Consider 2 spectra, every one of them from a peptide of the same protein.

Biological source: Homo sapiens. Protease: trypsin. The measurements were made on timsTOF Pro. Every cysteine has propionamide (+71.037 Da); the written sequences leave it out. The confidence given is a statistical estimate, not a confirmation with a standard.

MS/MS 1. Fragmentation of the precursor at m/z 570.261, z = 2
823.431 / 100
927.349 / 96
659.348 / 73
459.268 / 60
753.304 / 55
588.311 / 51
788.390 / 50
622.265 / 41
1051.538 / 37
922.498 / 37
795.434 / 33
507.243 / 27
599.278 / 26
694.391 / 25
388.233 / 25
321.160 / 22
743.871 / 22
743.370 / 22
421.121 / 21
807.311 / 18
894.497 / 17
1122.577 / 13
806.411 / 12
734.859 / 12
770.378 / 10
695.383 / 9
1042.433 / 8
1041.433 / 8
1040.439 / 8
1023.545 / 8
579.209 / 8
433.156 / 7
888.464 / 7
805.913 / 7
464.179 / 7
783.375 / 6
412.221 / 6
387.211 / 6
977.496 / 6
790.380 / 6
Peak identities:
* 321.160 = y_2 +CK
* 507.243 = y_3 +W
* 622.265 = y_4 +D
* 753.304 = y_5 +M
* 927.349 = y_6 +C
* 464.179 = y_6++
* 1040.439 = y_7 +L
* 387.211 = b_3 +VLC
* 421.121 = int(CMD)
* 433.156 = int(MDW)
* 1041.433 = y_7 13C
* 1042.433 = y_7 13C2
Proposed sequence: VLCMDWCK, probability 99%

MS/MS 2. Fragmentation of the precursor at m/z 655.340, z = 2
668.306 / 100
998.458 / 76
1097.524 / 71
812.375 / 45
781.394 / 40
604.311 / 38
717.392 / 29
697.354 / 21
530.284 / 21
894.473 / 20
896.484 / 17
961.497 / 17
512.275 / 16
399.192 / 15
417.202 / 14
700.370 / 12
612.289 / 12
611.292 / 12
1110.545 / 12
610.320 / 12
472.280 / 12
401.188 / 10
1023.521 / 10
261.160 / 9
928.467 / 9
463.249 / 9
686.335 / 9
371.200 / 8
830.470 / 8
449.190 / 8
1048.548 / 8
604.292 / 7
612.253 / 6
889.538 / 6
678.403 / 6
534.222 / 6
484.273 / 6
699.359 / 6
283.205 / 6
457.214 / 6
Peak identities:
* 261.160 = y_2 +NK
* 463.249 = y_4 +TT
* 610.320 = y_5 +F
* 697.354 = y_6 +S
* 812.375 = y_7 +D
* 998.458 = y_8 +W
* 1097.524 = y_9 +V
* 700.370 = b_6
Proposed sequence: VIVWDSFTTNK, probability 99%

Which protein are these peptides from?
Guanine nucleotide-binding protein subunit beta-5 (GNB5, O14775).

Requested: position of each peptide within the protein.
VLCMDWCK (108-115), VIVWDSFTTNK (129-139).

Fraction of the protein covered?
19 of 395 amino acid residues (5%).